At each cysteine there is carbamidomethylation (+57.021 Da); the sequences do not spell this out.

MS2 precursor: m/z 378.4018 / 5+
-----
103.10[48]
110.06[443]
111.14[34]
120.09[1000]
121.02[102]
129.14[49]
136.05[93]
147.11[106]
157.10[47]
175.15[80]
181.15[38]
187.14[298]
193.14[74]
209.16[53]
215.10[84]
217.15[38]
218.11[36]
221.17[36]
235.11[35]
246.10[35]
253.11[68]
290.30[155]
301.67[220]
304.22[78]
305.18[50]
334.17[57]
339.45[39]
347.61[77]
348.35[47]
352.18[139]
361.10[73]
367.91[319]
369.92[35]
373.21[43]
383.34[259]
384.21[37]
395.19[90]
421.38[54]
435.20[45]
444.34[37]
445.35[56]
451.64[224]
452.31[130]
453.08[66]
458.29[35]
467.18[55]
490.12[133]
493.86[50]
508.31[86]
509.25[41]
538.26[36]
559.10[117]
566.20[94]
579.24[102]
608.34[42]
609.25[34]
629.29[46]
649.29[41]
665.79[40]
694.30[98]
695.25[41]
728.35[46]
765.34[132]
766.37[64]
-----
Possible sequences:
  IITVM(ox)GARQHAWFWR | 98%
Mods: oxidation on M5
Precursor error: -0.0 ppm
Intensity explained: 45%
Bonds covered: 8 of 14
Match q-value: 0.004
Taxon: Mus musculus
Neutral mass: 1886.973 Da
Residues the ladder does not order: I1-G6, R8-Q9
Labelled peaks: 175.15 y1, 361.10 y2, 508.31 y3, 694.30 y4, 765.34 y5, 383.34 y5++, 451.64 y6++, 629.29 y9++, 352.18 b7++, 493.86 b9++, 490.12 y3-H2O, 209.16 b2-H2O, 110.06 H immonium, 120.09 F immonium, 695.25 y4 M+1, 766.37 y5 M+1

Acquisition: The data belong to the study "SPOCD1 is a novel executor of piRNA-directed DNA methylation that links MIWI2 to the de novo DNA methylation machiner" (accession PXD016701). Source organism: Mus musculus. The study asks how the piRNA-guided protein MIWI2 directs de novo DNA methylation of young transposable elements in male foetal germ cells. Anti-HA affinity purifications from foetal testes of mice carrying HA-tagged SPOCD1 were compared with the same purification from wild-type testes to find SPOCD1-associated proteins, with lysates treated with benzonase. The sample: material: foetal testis; time: embryonic day 16.5; genotype: Spocd1 HA-tagged (Spocd1HA/+); treatment: benzonase; extract: anti-HA immunoprecipitation. Proteins were proteolysed with trypsin. Spectra were recorded on Orbitrap Fusion Lumos using HCD fragmentation. The fragment scans are low resolution (about ±0.5 m/z).